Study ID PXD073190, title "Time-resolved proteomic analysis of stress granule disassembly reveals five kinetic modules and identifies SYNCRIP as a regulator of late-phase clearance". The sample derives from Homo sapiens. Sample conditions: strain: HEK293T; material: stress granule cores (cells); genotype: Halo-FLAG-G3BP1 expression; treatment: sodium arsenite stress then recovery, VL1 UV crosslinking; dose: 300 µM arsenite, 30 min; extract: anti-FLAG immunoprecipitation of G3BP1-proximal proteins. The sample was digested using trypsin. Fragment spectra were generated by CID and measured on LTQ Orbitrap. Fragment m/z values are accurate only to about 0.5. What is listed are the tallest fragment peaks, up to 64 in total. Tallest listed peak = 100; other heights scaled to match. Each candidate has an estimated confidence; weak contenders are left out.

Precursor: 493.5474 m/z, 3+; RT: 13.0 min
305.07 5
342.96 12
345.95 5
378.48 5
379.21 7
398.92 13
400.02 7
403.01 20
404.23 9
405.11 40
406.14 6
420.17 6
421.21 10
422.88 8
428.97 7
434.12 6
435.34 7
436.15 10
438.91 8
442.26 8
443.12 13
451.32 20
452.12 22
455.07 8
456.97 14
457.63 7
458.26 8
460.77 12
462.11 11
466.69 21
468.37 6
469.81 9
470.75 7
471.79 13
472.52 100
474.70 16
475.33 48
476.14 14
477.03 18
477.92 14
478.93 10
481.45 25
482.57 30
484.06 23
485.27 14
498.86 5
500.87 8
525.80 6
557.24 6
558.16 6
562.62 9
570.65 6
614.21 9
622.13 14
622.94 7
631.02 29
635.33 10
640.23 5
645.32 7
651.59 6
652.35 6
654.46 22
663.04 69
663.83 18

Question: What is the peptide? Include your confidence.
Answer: GPPNHHM[Oxidation]GPM[Oxidation]SER (confidence 98%)

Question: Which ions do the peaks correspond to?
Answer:
* 663.04 = y11++
* 635.33 = y5
* 614.21 = y10++
* 422.88 = b8++
* 640.23 = b6

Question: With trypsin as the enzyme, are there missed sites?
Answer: None present.